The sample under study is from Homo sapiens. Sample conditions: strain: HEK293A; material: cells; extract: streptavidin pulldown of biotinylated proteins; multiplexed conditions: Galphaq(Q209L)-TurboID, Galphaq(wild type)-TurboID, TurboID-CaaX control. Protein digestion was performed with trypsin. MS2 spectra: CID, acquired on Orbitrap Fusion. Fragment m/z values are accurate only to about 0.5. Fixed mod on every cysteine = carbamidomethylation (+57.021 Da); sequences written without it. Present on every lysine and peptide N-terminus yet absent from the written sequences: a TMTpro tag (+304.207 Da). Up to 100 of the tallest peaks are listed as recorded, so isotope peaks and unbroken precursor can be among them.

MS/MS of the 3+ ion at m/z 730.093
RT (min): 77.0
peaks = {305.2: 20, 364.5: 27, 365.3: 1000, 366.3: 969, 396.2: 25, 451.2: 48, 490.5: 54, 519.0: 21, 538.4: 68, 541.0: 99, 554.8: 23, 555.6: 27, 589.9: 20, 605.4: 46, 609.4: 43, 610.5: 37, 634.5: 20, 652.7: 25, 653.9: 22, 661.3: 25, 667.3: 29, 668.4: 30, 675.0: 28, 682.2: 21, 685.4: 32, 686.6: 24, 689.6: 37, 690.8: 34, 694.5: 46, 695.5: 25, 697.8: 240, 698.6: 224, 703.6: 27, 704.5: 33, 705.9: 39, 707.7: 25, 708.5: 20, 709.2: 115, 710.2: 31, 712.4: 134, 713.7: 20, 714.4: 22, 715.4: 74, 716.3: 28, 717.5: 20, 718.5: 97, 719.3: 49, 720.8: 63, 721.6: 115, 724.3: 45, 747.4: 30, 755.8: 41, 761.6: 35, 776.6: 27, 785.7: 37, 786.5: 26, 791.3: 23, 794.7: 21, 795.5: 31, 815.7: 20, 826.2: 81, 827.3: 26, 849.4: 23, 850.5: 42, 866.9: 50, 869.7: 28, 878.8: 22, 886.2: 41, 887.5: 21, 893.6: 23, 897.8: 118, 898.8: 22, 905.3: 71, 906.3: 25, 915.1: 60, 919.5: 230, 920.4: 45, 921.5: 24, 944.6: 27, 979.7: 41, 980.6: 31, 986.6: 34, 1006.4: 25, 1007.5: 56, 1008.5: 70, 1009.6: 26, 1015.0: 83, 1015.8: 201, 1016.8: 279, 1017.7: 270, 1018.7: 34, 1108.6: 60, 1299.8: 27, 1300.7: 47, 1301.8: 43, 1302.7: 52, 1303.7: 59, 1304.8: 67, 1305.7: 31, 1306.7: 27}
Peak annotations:
451.2  y1
538.4  y2
541.0  b4++
667.3  y3
697.8  b7++
795.5  y4
826.2  b9++
850.5  b2
979.7  b3
980.6  b3 isotope
1108.6  y7
Likeliest peptide: IKETPSEQESK
Est. probability: 90%
Modifications: only the fixed ones
Chemical formula: C77[13C]21H165N17[15N]6O31
Intensity explained: 11%
Cleavages seen: 7 of 10
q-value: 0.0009
From protein: Calmin (CLMN, Q96JQ2)
Organism: Homo sapiens
Stretches of unproven order: I1-K2, P5-E7